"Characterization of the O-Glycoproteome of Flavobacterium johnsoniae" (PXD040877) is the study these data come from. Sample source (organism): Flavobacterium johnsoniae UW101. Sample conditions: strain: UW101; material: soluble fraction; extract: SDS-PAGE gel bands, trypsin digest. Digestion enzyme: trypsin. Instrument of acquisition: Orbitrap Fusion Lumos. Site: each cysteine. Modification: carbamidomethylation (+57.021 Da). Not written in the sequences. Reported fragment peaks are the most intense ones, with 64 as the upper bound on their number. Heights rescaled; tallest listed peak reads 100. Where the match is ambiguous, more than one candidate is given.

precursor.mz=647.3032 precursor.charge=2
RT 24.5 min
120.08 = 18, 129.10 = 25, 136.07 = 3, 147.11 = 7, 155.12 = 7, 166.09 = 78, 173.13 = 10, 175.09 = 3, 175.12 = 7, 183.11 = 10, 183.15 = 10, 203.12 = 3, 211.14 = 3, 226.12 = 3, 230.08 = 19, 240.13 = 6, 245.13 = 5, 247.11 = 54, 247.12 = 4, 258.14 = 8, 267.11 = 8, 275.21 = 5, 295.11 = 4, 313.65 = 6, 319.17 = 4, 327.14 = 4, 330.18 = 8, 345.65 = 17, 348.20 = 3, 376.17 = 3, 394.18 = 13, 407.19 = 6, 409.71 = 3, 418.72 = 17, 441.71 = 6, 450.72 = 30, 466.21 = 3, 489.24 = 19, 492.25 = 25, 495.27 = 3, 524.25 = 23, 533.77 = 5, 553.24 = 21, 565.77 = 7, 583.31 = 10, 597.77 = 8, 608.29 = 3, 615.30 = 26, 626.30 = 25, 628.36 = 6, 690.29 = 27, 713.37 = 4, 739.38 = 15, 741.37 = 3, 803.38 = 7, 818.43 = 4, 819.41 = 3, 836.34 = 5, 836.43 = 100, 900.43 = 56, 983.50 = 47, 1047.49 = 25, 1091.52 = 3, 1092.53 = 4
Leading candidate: VM[Oxidation]FPIHSM[Oxidation]SGR [near certain]
Modified residues: oxidation on M2 and oxidation on M8; Chemical formula: C55H88N16O16S2; Theoretical neutral mass: 1292.6006 Da; Intensity explained: 70%; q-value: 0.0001; Neutral mass: 1292.592 Da; Order not shown by the fragments: S9-G10
Fragment assignments:
y1	175.12
y3	319.17
y4	466.21
y5	553.24
y6	690.29
y6^2	345.65
y7	803.38
y8	900.43
y8^2	450.72
y9	1047.49
y9^2	524.25
y10^2	597.77
b2	247.11
b3	394.18
b6	741.37
y5-64	489.24
y6-64	626.30
y6-64^2	313.65
y7-64	739.38
y8-64	836.43
y8-64^2	418.72
y8-18^2	441.71
y9-64	983.50
y9-64^2	492.25
y10-64^2	565.77
b2-64	183.11
b3-64	330.18
b3-18	376.17
a6	713.37
parent-64^2	615.30
PIH internal	348.20
FPIH internal	495.27
F immonium	120.08